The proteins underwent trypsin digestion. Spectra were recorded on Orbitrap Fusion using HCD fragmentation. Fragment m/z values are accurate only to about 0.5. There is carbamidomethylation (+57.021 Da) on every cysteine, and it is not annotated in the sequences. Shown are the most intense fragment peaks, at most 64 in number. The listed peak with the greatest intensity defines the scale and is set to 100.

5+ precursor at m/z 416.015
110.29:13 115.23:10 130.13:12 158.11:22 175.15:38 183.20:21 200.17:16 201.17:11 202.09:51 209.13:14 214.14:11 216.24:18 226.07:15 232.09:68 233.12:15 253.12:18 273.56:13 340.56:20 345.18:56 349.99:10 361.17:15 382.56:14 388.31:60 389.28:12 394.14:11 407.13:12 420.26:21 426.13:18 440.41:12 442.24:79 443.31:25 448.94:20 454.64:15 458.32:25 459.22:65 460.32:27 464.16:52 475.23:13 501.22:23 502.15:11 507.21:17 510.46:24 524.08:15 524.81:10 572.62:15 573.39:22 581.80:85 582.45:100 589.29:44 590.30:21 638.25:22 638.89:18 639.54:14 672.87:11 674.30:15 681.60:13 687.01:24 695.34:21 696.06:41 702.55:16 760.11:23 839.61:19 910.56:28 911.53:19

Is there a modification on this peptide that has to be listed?
None to report.

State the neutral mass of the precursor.
2075.039 Da = 5 × (m/z − 1.00728).

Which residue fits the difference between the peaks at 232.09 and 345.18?
Delta = 113.09; match: leucine or isoleucine (L/I) (residue mass 113.08).

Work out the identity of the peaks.
175.15 = y1, 214.14 = b2, 232.09 = y2, 345.18 = y3, 361.17 = b3, 388.31 = b10^3, 442.24 = y4-NH3, 443.31 = y4-NH3 M+1, 459.22 = y4, 460.32 = y4 M+1, 464.16 = b12^3, 475.23 = b4, 581.80 = b10^2, 589.29 = b5, 590.30 = b5 M+1, 638.25 = b11^2, 674.30 = a6, 695.34 = b12^2, 760.11 = b13^2

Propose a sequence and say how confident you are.
RGFNNIHAHDLNEVNLGR [0.99]

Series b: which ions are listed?
b2, b3, b4, b5, b10, b11, b12 and b13.

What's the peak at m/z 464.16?
Peak m/z 464.16 -> b12^3: the first 12 residues (RGFNNIHAHDLN), charge 3+.

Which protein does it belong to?
Large ribosomal subunit protein uL15 (rplO, A9W4S1), residues 63 to 80.

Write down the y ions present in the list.
y1, y2, y3 and y4.